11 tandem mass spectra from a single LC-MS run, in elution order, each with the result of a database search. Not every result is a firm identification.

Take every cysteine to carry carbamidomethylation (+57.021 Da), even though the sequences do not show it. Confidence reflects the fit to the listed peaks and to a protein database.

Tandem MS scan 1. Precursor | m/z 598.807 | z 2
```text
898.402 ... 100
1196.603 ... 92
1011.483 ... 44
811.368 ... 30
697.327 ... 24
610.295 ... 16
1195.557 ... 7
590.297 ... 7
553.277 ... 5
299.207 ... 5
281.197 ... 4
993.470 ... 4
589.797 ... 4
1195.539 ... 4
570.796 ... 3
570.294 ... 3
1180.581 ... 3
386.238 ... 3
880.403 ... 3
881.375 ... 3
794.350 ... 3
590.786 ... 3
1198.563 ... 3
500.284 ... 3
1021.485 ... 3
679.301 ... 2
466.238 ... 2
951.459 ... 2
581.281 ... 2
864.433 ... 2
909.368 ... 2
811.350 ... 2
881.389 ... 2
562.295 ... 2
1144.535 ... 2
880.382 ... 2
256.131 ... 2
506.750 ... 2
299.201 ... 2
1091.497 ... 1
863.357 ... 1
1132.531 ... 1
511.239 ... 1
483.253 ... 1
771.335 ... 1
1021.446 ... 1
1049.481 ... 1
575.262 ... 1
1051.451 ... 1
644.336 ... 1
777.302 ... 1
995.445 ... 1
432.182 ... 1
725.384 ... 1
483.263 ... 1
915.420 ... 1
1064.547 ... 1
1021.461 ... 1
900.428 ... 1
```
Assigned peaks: 466.238 y4+; 553.277 y5+ +S; 610.295 y6+ +G; 697.327 y7+ +S; 811.368 y8+ +N; 898.402 y9+ +S; 1011.483 y10+ +I; 570.294 y11++ +K; 299.207 b3+ +GKI; 386.238 b4+ +S; 500.284 b5+ +N; 644.336 b7+ +SG; 951.459 b10+ +SGY; 794.350 y8-NH3+; 880.382 y9-H2O+; 881.375 y9-NH3+; 993.470 y10-H2O+; 281.197 b3-H2O+; 483.253 b5-NH3+; 589.797 prec-H2O++; 590.297 prec-NH3++; 1196.603 prec+; 570.796 y11++ M+1; 881.389 y9-H2O+ M+1
Top hit: GKISNSGSGYAR
How sure: near certain
Residues the ladder does not order: G9-Y10, A11-R12

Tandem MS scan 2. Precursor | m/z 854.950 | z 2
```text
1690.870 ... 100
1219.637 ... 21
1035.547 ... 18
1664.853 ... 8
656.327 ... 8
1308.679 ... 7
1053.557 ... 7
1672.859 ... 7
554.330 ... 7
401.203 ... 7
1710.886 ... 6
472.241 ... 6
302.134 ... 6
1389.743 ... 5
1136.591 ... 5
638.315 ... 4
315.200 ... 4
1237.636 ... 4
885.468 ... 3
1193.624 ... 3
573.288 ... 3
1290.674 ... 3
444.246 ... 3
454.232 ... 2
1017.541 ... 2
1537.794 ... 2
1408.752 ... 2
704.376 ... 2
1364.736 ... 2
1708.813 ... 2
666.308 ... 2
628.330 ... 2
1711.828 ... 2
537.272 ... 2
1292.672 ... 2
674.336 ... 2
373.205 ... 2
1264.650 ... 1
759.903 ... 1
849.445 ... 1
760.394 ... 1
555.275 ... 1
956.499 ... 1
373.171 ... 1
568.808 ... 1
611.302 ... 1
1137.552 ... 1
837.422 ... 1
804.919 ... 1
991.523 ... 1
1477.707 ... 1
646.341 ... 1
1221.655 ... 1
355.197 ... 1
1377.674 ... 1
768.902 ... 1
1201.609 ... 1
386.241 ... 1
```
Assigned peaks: 315.200 y3+ +PAK; 386.241 y4+ +A; 554.330 y6+ +PA; 885.468 y9+ +TTE; 956.499 y10+ +A; 1053.557 y11+ +P; 1136.591 y12+ +T(-18.01); 568.808 y12++; 1237.636 y13+ +T; 1308.679 y14+ +A; 704.376 y15++ +V; 768.902 y16++ +E; 302.134 b3+ +TAE; 401.203 b4+ +V; 472.241 b5+ +A; 573.288 b6+ +T; 656.327 b7+ +T(-18.01); 1035.547 y11-H2O+; 1219.637 y13-H2O+; 1290.674 y14-H2O+; 646.341 y14-NH3++; 1389.743 y15-H2O+; 759.903 y16-H2O++; 760.394 y16-NH3++; 454.232 b5-H2O+; 555.275 b6-H2O+; 638.315 b7-H2O+; 1137.552 b12-H2O+; 373.205 a4+; 444.246 a5+; 628.330 a7+; 355.197 int VATT(-18.01)
Top hit: TAEVATT(-18.01)PATTEPAAPAK
How sure: toss-up
Other possibilities: TAEVATTPATT(-18.01)EPAAPAK [long shot]; TAEVATTPAT(-18.01)TEPAAPAK [long shot]; TAEVATTPATTE(-18.01)PAAPAK [long shot]
Positional isomers that this scan does not fully resolve.

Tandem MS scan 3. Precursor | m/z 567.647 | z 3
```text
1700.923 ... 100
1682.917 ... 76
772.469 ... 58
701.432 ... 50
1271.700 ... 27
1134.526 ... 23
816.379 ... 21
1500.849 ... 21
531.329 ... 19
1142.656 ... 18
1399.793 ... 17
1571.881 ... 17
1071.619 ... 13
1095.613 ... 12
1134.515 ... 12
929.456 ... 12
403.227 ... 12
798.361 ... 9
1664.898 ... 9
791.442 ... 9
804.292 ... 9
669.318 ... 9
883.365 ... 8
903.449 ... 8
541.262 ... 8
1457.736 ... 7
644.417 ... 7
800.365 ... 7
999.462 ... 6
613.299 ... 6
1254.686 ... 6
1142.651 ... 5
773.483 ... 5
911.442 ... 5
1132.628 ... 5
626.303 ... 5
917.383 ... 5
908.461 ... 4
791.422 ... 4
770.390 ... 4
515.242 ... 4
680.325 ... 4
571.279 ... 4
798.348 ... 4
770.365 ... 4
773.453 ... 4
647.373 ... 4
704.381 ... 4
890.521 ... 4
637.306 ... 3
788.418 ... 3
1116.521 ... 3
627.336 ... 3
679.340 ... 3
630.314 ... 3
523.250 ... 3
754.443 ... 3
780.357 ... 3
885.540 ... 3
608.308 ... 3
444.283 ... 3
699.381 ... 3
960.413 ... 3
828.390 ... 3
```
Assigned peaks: 403.227 y3+ +VER; 531.329 y4+ +K; 644.417 y5+ +L; 701.432 y6+ +G; 772.469 y7+ +A; 885.540 y8+ +I; 1071.619 y10+ +GE; 1142.651 y11+ +A; 1271.700 y12+ +E; 1399.793 y13+ +K; 1500.849 y14+ +T; 1571.881 y15+ +A; 630.314 b6+; 816.379 b8+ +GE; 929.456 b9+ +I; 699.381 b14++; 754.443 y7-H2O+; 1254.686 y12-NH3+; 627.336 y12-H2O++; 541.262 b5-H2O+; 669.318 b7-H2O+; 798.361 b8-H2O+; 911.442 b9-H2O+; 1700.923 prec+
Top hit: Q(+0.98)ATKEAGEIAGLKVER
How sure: near certain
Residues the ladder does not order: G7-E8, E15-R16

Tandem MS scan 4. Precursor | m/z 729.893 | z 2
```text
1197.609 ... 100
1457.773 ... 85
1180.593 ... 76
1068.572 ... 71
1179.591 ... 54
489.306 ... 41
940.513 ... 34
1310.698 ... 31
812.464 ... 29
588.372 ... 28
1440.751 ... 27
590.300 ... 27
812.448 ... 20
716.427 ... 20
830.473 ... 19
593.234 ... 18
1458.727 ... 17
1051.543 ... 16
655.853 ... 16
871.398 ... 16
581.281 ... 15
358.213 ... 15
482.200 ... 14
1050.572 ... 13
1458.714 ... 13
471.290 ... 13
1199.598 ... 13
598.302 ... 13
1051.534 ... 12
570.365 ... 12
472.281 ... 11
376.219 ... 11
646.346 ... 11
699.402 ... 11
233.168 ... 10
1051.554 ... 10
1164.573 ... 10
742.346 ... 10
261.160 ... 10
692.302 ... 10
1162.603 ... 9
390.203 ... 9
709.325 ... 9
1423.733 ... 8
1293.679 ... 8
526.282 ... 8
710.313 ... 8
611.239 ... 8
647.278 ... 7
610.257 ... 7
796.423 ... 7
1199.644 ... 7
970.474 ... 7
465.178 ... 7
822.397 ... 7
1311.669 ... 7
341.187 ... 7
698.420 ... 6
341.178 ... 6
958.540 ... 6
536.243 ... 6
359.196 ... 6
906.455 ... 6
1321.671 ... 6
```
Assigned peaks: 376.219 y3+ +QTK; 489.306 y4+ +L; 588.372 y5+ +V; 716.427 y6+ +Q; 830.473 y7+ +N; 958.540 y8+ +Q; 1311.669 y11+ +LEQ(-17.03); 261.160 b2+ +FL; 390.203 b3+ +E; 871.398 b7+; 970.474 b8+ +V; 358.213 y3-H2O+; 359.196 y3-NH3+; 471.290 y4-H2O+; 472.281 y4-NH3+; 570.365 y5-H2O+; 698.420 y6-H2O+; 699.402 y6-NH3+; 812.464 y7-H2O+; 940.513 y8-H2O+; 1051.554 y9-H2O+; 526.282 y9-H2O++; 1180.593 y10-H2O+; 1293.679 y11-H2O+; 233.168 a2+; 482.200 int Q(-17.03)QNQ
Top hit: FLEQ(-17.03)QNQVLQTK
How sure: toss-up

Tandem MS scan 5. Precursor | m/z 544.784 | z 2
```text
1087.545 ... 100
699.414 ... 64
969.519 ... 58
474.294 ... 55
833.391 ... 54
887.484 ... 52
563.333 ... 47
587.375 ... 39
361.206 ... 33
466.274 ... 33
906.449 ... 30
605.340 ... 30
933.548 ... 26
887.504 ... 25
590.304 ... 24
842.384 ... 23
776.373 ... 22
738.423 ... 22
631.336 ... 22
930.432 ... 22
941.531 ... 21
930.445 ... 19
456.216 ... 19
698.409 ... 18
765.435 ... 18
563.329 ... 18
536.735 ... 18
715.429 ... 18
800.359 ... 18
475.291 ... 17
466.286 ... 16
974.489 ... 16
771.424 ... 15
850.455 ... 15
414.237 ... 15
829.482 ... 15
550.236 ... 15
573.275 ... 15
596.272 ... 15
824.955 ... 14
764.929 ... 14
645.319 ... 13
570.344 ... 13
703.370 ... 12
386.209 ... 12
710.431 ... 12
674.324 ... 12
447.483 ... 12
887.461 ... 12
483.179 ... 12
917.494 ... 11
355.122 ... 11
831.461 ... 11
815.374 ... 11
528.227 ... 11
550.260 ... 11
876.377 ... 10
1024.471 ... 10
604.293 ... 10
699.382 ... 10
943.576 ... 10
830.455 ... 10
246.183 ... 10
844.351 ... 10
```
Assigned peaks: 246.183 y2+ +VK; 361.206 y3+ +D; 474.294 y4+ +L; 587.375 y5+ +I; 715.429 y6+ +Q; 830.455 y7+ +D; 887.484 y8+ +G; 842.384 b8+; 570.344 y5-NH3+; 698.409 y6-NH3+; 355.122 b4-H2O+; 483.179 b5-H2O+; 596.272 b6-H2O+; 699.414 y6-NH3+ M+1; 831.461 y7+ M+1
Top hit: EAGDQILDVK with an M+1 precursor
How sure: near certain
Residues the ladder does not order: E1-A2, V9-K10

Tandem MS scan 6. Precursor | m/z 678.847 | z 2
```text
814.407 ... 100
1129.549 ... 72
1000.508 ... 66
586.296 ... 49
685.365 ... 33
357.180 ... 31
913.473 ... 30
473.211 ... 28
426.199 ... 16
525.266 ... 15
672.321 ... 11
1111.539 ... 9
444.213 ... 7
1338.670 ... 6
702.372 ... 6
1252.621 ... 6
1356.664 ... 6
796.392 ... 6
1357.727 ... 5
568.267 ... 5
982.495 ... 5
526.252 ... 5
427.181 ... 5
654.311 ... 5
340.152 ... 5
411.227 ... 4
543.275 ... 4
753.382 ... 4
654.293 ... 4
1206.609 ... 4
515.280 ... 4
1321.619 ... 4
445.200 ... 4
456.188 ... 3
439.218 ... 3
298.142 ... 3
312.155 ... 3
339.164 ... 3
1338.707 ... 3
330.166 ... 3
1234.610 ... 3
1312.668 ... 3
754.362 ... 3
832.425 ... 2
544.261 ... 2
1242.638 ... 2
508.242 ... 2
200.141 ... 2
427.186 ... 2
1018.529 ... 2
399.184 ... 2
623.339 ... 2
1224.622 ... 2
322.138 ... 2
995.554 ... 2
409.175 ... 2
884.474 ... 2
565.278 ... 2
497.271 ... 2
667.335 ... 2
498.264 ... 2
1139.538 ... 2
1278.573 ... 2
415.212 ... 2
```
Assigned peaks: 473.211 y5+; 586.296 y6+ +I; 685.365 y7+ +V; 814.407 y8+ +E; 913.473 y9+ +V; 1000.508 y10+ +S; 1129.549 y11+ +E; 565.278 y11++; 1242.638 y12+ +I; 357.180 b3+ +NIE; 444.213 b4+ +S; 543.275 b5+ +V; 672.321 b6+ +E; 884.474 b8+ +VI; 456.188 y5-NH3+; 796.392 y8-H2O+; 982.495 y10-H2O+; 1111.539 y11-H2O+; 1224.622 y12-H2O+; 339.164 b3-H2O+; 340.152 b3-NH3+; 426.199 b4-H2O+; 427.181 b4-NH3+; 525.266 b5-H2O+; 526.252 b5-NH3+; 654.311 b6-H2O+; 753.382 b7-H2O+; 754.362 b7-NH3+; 200.141 a2+; 515.280 a5+; 312.155 int IES-H2O; 330.166 int IES
Top hit: NIESVEVIDGS(-18.01)GR
How sure: toss-up
Other possibilities: NIESVEVID(-18.01)GSGR [toss-up]
Positional isomers that this scan does not fully resolve.

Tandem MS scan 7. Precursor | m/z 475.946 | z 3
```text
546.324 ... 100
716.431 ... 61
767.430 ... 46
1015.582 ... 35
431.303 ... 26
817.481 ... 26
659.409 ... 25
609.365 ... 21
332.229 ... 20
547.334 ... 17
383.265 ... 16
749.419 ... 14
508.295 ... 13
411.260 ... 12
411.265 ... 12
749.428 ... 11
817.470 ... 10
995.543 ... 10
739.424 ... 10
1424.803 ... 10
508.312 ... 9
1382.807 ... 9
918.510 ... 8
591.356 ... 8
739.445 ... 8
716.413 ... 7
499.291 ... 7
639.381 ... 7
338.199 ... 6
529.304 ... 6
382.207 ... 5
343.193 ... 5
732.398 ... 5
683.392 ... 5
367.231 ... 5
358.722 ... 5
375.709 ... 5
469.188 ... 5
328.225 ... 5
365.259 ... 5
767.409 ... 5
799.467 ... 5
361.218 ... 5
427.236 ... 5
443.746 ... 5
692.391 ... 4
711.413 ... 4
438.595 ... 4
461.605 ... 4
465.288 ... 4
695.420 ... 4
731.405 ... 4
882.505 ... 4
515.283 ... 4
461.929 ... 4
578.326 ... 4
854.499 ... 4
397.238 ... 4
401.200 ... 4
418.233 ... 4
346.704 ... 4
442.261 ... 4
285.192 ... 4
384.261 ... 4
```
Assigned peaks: 332.229 y3+ +GKK; 431.303 y4+ +V; 546.324 y5+ +D; 659.409 y6+ +I; 716.431 y7+ +G; 358.722 y7++; 817.481 y8+ +T; 918.510 y9+ +T; 1015.582 y10+ +P; 508.295 y10++; 411.260 b4+; 508.312 b5+ +P; 609.365 b6+ +T; 767.430 b8+ +TG; 995.543 b10+ +ID; 529.304 y5-NH3+; 799.467 y8-H2O+; 499.291 y10-H2O++; 591.356 b6-H2O+; 692.391 b7-H2O+; 749.419 b8-H2O+; 383.265 a4+; 285.192 int VGK; 328.225 int LTL
Top hit: T(-18.01)LTLPTTGIDVGKK
How sure: toss-up
Other possibilities: TLT(-18.01)LPTTGIDVGKK [toss-up]
Positional isomers that this scan does not fully resolve.

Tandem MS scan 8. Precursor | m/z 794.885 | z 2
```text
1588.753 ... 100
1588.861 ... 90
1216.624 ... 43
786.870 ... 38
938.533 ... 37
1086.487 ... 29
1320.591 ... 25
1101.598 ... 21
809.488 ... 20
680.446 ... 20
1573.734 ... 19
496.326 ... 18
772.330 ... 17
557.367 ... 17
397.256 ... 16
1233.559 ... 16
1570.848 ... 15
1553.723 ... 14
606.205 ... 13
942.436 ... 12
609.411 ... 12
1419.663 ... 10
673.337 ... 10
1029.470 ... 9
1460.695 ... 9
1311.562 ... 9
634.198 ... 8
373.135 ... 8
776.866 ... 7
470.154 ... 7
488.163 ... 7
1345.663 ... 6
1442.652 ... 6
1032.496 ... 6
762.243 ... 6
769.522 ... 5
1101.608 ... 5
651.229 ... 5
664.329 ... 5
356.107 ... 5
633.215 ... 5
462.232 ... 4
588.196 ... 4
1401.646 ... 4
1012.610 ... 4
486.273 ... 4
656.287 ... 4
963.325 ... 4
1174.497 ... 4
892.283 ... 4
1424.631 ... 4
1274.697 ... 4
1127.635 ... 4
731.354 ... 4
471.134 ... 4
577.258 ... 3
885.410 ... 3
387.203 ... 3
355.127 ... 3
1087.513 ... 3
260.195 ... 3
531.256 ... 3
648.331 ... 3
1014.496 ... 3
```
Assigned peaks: 496.326 y4+; 938.533 y8+; 1101.598 y9+ +Y; 1216.624 y10+ +D; 1345.663 y11+ +E; 673.337 y11++; 373.135 b3+ +ENE; 488.163 b4+ +D; 651.229 b5+ +Y; 1442.652 b12+; 664.329 y11-H2O++; 355.127 b3-H2O+; 356.107 b3-NH3+; 470.154 b4-H2O+; 471.134 b4-NH3+; 633.215 b5-H2O+; 634.198 b5-NH3+; 1424.631 b12-H2O+; 1588.753 prec+
Top hit: ENEDYN(+0.98)EVVIHVK
How sure: very likely
Residues the ladder does not order: E1-N2, N6-V9, I10-V12

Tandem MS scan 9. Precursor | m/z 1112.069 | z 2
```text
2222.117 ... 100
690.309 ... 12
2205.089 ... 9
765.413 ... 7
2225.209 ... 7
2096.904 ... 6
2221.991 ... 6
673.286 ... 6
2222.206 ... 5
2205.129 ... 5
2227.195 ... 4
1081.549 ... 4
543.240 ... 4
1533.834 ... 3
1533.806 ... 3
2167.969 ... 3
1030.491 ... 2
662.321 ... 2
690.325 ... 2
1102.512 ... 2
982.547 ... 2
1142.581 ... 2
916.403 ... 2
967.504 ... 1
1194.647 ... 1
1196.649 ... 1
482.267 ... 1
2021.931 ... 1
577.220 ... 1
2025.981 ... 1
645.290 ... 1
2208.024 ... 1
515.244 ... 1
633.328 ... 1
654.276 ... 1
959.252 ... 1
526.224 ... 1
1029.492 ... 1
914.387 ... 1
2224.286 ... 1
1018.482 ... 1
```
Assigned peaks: 482.267 y4+; 765.413 y7+ +PSV; 967.504 y9+ +TT; 1081.549 y10+ +N; 1194.647 y11+ +L; 1533.806 y14+ +PEI; 543.240 b5+; 690.309 b6+ +F; 916.403 b8+ +PE; 1029.492 b9+ +I; 1142.581 b10+ +L; 1018.482 y18-NH3++; 526.224 b5-NH3+; 673.286 b6-NH3+; 515.244 a5+
Top hit: LGN(+0.98)QEFPEILNTTPSVYATK
How sure: toss-up
Other possibilities: LGNQ(+0.98)EFPEILNTTPSVYATK [toss-up]
Positional isomers that this scan does not fully resolve.

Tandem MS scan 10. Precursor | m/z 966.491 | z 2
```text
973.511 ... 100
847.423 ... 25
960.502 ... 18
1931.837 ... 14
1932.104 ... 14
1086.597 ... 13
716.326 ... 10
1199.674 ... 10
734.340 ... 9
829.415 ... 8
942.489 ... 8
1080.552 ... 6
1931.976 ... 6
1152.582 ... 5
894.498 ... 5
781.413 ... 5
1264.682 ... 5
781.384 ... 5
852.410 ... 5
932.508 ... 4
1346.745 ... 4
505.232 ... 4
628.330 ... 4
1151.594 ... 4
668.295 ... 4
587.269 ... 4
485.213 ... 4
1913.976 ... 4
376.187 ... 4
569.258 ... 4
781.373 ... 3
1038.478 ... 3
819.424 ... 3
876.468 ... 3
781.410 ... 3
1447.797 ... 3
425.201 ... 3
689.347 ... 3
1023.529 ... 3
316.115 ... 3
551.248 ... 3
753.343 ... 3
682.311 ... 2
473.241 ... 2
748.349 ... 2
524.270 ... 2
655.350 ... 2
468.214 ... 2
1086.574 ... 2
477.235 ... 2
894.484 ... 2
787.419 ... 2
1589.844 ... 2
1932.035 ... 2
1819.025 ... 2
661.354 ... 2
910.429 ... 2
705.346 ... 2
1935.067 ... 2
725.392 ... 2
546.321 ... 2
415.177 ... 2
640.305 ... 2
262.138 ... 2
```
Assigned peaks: 262.138 y2+ +KD; 425.201 y3+ +Y; 524.270 y4+ +V; 781.410 y7+ +GSL; 894.498 y8+ +L; 1023.529 y9+ +E; 1080.552 y10+ +G; 1151.594 y11+ +A; 1264.682 y12+ +L; 376.187 b3+ +VFE; 505.232 b4+ +E; 668.295 b5+ +Y; 781.373 b6+ +L; 852.410 b7+ +A; 1038.478 b9+ +GE; 876.468 y8-H2O+; 477.235 a4+
Top hit: VFEEYLAGELGSLVYKD
How sure: near certain
Residues the ladder does not order: V1-E3, G11-L13, K16-D17

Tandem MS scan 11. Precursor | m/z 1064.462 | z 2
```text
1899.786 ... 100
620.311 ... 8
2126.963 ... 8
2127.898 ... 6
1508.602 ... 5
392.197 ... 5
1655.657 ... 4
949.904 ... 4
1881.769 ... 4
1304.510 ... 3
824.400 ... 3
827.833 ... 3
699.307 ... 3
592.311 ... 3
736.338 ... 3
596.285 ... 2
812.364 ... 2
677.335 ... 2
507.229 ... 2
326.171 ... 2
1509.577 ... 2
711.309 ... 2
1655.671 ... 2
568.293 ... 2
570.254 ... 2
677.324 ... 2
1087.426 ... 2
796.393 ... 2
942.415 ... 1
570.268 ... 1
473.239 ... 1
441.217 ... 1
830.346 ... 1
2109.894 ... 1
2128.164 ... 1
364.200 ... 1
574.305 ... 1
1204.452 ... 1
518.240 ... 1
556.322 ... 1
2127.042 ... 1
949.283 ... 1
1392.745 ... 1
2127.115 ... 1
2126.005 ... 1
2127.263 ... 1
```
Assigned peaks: 441.217 y3+ +YMK; 570.254 y4+ +E; 699.307 y5+ +E; 830.346 y6+ +M; 1304.510 y10+; 1508.602 y12+ +GF; 1655.657 y13+ +F; 1899.786 y15+ +PF; 326.171 b3+ +DIP; 473.239 b4+ +F; 620.311 b5+ +F; 677.324 b6+ +G; 824.400 b7+ +F; 1881.769 y15-H2O+; 592.311 a5+; 2127.898 prec+; 392.197 int PFF; 596.285 int PFFGF
Top hit: DIPFFGFTDEQ(+0.98)MEEYMK
How sure: very likely
Residues the ladder does not order: D1-I2, T8-Q11, Y15-K17

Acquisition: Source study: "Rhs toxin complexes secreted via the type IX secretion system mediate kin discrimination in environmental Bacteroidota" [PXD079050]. Origin (species): Chryseobacterium nematophagum. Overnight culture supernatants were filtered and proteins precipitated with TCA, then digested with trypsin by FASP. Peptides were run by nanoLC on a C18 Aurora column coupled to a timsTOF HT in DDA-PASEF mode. Protease: trypsin. Acquisition instrument: timsTOF HT.